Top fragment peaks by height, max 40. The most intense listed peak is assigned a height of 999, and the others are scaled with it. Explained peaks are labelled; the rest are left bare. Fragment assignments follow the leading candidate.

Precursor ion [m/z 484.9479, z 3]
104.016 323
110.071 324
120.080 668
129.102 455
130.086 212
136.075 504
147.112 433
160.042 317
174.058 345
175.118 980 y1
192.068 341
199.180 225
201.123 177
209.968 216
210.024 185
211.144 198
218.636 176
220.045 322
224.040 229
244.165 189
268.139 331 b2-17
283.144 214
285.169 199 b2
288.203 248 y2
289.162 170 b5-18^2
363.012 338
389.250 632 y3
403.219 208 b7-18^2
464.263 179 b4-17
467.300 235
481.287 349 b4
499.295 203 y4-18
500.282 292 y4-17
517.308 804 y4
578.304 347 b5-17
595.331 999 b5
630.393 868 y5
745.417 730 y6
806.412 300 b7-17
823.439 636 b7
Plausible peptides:
1. QRPVNLDLQTIR - 99%
Calculated monoisotopic mass: 1451.8209 Da; Mass error: +0.7 ppm; Explained intensity: 56%; Backbone bonds with an ion: 9 of 11; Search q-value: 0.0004; Observed mass: 1451.822 Da; Order not fixed by the main ion series: Q1-R2, P3-V4

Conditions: Cleaved with trypsin. The instrument was Q Exactive HF.